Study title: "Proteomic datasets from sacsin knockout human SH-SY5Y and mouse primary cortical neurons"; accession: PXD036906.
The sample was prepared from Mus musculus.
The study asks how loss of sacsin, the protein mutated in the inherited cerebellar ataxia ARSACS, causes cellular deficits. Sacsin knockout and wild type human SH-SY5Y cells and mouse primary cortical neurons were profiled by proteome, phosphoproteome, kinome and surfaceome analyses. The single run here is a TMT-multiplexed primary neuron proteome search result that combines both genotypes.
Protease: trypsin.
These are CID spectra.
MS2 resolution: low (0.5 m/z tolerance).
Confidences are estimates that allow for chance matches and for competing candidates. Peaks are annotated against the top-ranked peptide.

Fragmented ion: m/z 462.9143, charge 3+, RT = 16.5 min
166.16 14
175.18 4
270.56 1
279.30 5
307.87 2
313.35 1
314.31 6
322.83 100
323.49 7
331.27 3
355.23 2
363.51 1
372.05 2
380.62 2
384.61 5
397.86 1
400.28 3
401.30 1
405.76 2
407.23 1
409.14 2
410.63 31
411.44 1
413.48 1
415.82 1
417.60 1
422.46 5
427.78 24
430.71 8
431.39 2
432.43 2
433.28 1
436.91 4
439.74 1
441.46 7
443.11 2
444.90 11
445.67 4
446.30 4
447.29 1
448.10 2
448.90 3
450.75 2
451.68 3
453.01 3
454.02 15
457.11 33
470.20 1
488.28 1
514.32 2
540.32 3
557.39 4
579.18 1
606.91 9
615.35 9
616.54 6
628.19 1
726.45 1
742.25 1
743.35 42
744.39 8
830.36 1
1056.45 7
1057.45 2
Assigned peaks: y1 at 175.18 | y2 at 331.27 | y2^2 at 166.16 | y4 at 557.39 | y4^2 at 279.30 | y5^2 at 322.83 | b2 at 400.28 | b5 at 743.35 | b8 at 1056.45 | b9^2 at 606.91 | y4-NH3 at 540.32 | parent-H2O^3 at 457.11 | b5 13C at 744.39 | b8 13C at 1057.45
Best match: [TMT6plex]-GLNNDSPERR
Confidence in the match: 99%
Formula: C53[13C]4H96N19[15N]O20
Error: -0.3 ppm
Backbone bonds with an ion: 5 of 9
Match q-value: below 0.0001
Order taken from the database: G1-L2, N3-D5, P7-E8